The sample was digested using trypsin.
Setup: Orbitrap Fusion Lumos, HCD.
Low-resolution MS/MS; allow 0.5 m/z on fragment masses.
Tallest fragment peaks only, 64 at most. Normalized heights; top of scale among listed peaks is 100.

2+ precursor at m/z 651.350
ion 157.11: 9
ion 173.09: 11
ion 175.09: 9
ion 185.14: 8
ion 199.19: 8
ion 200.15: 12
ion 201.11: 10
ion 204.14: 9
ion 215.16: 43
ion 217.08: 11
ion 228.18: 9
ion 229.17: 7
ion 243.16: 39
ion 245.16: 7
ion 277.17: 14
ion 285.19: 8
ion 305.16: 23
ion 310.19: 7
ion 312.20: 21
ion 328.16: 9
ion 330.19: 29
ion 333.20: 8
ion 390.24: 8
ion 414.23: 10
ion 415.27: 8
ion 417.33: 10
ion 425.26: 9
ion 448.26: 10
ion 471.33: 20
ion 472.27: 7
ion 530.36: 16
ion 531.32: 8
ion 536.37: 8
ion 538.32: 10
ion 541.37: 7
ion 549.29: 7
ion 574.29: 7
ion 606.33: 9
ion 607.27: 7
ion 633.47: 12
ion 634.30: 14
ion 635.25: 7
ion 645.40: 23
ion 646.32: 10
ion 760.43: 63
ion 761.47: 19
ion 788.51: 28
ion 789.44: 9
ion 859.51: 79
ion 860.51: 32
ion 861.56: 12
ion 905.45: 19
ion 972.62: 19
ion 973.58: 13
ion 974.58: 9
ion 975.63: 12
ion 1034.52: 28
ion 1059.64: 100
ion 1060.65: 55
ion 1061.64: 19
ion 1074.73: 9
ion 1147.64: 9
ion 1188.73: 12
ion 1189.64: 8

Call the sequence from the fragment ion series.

The 2+ precursor ion, m/z 651.350, has neutral mass 1300.685 Da.

Stepping through the y ions from the C-terminus, beginning from water plus a proton (19.018):
y1 175.09: +156.07 = R
y3 417.33: +242.24 = a gap that may be E + L/I, or K/Q + N (this step gives no order)
y4 530.36: +113.03 = L/I
y5 645.40: +115.04 = D
y6 760.43: +115.03 = D
y7 859.51: +99.08 = V
y8 972.62: +113.11 = L/I
y9 1059.64: +87.02 = S
y10 1188.73: +129.09 = E
The gap from the last y ion to the whole peptide (MH+) is 112.96, which corresponds to L/I

The b ladder begins at 1.007 (a proton) and is read from the N-terminus:
b2 243.16: +242.15 = a gap that may be E + L/I, or K/Q + N (this step gives no order)
b3 330.19: +87.03 = S

Partial sequence: LESLVDDL(242.24 Da)R. I and L are not distinguished.

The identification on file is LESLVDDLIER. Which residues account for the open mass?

242.24 = IE (calculated 242.127)
Peptide mass: 1300.687 Da (calculated).

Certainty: very strong, 99%
Fragment annotation: y1 = 175.09, y3 = 417.33, y4 = 530.36, y5 = 645.40, y6 = 760.43, y7 = 859.51, y8 = 972.62, y9 = 1059.64, y10 = 1188.73, b2 = 243.16, b3 = 330.19, y1-18 = 157.11, b3-18 = 312.20, b4-18 = 425.26, a2 = 215.16, y5 iso1 = 646.32, y6 iso1 = 761.47, y7 iso1 = 860.51, y8 iso1 = 973.58, y9 iso1 = 1060.65, y10 iso1 = 1189.64